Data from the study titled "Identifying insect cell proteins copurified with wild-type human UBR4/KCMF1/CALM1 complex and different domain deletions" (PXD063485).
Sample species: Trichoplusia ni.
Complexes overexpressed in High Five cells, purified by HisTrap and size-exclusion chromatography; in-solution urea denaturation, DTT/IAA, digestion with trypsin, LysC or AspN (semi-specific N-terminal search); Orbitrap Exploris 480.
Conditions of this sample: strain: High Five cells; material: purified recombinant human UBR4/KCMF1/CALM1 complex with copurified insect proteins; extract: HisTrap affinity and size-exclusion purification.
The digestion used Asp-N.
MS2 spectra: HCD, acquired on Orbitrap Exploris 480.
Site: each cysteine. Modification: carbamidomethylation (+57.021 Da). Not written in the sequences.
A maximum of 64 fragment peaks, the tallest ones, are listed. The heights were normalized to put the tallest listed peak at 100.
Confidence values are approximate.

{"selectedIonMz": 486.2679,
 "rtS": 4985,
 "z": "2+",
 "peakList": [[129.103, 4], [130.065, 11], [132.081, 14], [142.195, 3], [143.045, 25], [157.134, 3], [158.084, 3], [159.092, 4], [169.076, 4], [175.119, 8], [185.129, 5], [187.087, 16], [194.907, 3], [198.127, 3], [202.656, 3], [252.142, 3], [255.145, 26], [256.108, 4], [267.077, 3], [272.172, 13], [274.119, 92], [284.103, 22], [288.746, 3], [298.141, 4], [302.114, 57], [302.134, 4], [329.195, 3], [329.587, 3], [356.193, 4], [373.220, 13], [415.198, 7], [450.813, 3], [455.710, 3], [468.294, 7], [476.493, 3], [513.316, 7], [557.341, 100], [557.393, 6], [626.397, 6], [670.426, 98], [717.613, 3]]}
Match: DWLALTPR 0.99
Modified residues: none | Elemental formula: C45H70N12O12 | Monoisotopic mass: 970.5236 Da | Explained intensity: 76% | Bonds covered: 5 of 7 | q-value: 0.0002 | Protein: Metastasis-associated protein MTA3 (LOC113504993, A0A7E5WRR6) | Precursor neutral mass: 970.521 Da | Stretches of unproven order: D1-W2, A4-L5
Fragment matches: 175.12 y1; 272.17 y2; 373.22 y3; 557.34 y5; 670.43 y6; 302.11 b2; 415.20 b3; 255.15 y2-17; 356.19 y3-17; 468.29 y4-18; 284.10 b2-18; 274.12 a2; 157.13 LA-28 internal; 185.13 LA internal; 159.09 W immonium